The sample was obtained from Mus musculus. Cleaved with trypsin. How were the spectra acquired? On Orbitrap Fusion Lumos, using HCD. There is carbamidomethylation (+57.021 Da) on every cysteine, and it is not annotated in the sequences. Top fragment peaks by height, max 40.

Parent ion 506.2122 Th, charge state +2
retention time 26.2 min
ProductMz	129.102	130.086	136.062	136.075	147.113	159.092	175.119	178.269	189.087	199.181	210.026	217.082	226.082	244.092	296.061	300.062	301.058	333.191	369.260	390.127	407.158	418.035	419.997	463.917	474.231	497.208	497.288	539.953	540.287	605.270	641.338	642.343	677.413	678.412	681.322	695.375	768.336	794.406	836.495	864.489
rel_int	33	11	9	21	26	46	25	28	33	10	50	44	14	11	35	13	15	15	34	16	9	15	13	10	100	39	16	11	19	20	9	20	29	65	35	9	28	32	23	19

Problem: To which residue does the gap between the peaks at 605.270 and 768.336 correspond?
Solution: The distance between the peaks is 163.066, which fits the residue mass of tyrosine (Y), 163.063.

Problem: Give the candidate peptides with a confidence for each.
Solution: QDYMPSDR (very strong)

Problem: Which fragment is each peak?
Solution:
ion	m/z
y4+	474.23
p-H2O++	497.21
y6+	768.34
y1+	175.12
imm Y	136.08
y5+	605.27
b3-NH3+	390.13
b2-H2O+	226.08
b2+	244.09
b3+	407.16

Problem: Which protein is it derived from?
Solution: Phytanoyl-CoA dioxygenase, peroxisomal (Phyh, O35386), residues 109 to 116.